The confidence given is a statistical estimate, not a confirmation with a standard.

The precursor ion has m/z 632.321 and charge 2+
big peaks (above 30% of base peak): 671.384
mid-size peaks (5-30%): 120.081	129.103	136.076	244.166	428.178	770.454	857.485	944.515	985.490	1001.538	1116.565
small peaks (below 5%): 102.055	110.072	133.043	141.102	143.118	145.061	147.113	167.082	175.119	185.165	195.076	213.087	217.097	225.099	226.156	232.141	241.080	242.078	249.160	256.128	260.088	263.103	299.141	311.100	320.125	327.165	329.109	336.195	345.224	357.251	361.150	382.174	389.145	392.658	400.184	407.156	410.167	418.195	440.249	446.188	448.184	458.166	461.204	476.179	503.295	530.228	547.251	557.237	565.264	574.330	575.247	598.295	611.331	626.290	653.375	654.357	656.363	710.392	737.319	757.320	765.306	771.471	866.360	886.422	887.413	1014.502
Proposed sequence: FN(deam)GSSVPASAIGR
Match confidence: 0.99
Mods: deamidation on N2 | Molecular formula: C54H86N16O19 | Theoretical neutral mass: 1262.6255 Da | Bond coverage: 11 of 12 | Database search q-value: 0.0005 | Taxon: Trypanosoma brucei
Peak assignments: 175.119 is y1, 232.141 is y2, 345.224 is y3, 503.295 is y5, 574.330 is y6, 671.384 is y7, 336.195 is y7 2+, 770.454 is y8, 857.485 is y9, 944.515 is y10, 1001.538 is y11, 1116.565 is y12, 263.103 is b2, 320.125 is b3, 407.156 is b4, 653.375 is y7-H2O, 654.357 is y7-NH3, 389.145 is b4-H2O, 476.179 is b5-H2O, 575.247 is b6-H2O, 145.061 is GS internal, 242.078 is N(deam)GS-H2O internal, 256.128 is PAS internal, 260.088 is N(deam)GS internal, 327.165 is PASA internal, 440.249 is PASAI internal, 120.081 is immonium F

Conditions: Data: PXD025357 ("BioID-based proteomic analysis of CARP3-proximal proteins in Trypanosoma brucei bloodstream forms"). Taxon: Trypanosoma brucei. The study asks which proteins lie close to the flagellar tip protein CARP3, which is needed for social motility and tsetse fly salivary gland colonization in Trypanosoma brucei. Experimental condition: material: cells; time: bloodstream form. Digestion enzyme: trypsin. MS used: Q Exactive. Fragments with a clear isotope pattern were recalculated as singly charged ions.